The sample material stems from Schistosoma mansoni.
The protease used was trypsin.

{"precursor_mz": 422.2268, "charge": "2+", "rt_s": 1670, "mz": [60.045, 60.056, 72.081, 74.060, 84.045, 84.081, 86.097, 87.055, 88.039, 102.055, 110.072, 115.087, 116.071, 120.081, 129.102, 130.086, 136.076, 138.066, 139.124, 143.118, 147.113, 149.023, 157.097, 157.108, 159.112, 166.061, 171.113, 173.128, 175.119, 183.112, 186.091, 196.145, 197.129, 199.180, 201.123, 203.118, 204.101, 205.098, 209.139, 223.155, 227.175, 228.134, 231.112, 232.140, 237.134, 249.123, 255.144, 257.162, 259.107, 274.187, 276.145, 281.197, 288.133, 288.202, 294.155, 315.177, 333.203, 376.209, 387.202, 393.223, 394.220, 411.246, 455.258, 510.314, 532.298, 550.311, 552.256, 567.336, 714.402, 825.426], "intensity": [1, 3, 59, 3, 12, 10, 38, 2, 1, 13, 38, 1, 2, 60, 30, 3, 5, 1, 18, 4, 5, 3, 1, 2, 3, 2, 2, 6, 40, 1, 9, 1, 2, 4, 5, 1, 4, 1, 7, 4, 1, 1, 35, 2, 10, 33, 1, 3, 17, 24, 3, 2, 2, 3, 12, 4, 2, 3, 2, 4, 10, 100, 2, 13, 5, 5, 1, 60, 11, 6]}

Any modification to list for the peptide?
None to report.

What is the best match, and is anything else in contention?
EFGVHVR, firm

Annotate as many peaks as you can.
72.081: imm(V); 84.045: imm(E-H2O); 102.055: a1; 110.072: imm(H); 120.081: imm(F); 129.102: int GV-CO; 157.097: int GV; 157.108: y1-H2O; 175.119: y1; 205.098: int FG; 209.139: int VH-CO; 237.134: int VH; 249.123: a2; 257.162: y2-NH3; 259.107: b2-H2O; 274.187: y2; 294.155: int GVH; 393.223: int GVHV; 394.220: y3-NH3; 411.246: y3; 510.314: y4; 550.311: y5-NH3; 552.256: b5-H2O; 567.336: y5; 714.402: y6

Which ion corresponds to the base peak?
The peak at m/z 411.246 belongs to y3, i.e. the last 3 residues (HVR), charge 1+.